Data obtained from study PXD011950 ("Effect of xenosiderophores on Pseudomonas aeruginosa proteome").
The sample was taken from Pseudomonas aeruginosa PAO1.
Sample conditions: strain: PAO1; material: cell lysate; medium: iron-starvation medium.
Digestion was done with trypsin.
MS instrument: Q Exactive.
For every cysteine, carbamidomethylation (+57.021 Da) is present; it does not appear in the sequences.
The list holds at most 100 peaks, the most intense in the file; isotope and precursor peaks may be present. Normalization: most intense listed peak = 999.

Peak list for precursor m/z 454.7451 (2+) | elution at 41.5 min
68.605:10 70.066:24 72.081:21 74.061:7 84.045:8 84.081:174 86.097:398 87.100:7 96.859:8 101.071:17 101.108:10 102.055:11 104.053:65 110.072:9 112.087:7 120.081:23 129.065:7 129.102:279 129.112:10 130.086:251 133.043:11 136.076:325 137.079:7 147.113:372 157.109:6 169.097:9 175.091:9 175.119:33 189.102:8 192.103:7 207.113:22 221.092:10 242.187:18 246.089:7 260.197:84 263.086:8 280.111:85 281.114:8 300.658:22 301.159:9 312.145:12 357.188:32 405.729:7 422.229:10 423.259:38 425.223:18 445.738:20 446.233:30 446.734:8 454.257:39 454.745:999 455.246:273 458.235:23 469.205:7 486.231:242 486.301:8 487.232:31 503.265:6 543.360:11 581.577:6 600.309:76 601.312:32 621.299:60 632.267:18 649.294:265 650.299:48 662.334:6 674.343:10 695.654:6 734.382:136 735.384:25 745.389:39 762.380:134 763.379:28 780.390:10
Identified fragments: 147.113 y1 +K, 260.197 y2 +L, 423.259 y3 +Y, 357.188 b3 +RAE, 486.231 b4 +E, 649.294 b5 +Y, 762.380 b6 +L, 129.102 y1-H2O, 130.086 y1-NH3, 242.187 y2-H2O, 469.205 b4-NH3, 632.267 b5-NH3, 129.112 a1, 458.235 a4, 621.299 a5, 734.382 a6, 445.738 parent-H2O(2+), 446.233 parent-NH3(2+), 454.745 parent(2+), 84.045 imm(E-H2O), 84.081 imm(K-NH3), 86.097 imm(L/I), 101.108 imm(K), 102.055 imm(E), 112.087 imm(R-NH3), 136.076 imm(Y), 87.100 imm(L/I)+i, 137.079 imm(Y)+i, 446.734 parent-NH3(2+)+i, 455.246 parent(2+)+i, 487.232 b4+i, 650.299 b5+i, 735.384 a6+i, 763.379 b6+i
Candidates:
- RAEEYLK (secure, 99%)
Modified residues: none
Molecular formula: C40H65N11O13
Calculated mass: 907.4763 Da
Mass error: -0.8 ppm
Explained intensity: 86%
Bonds covered: 4 of 6
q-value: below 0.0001
Protein: Glutamine synthetase (glnA, Q9HU65)
Residues: 111-117
Taxon: Pseudomonas aeruginosa
Measured neutral mass: 907.476 Da
Order not shown by the fragments: R1-E3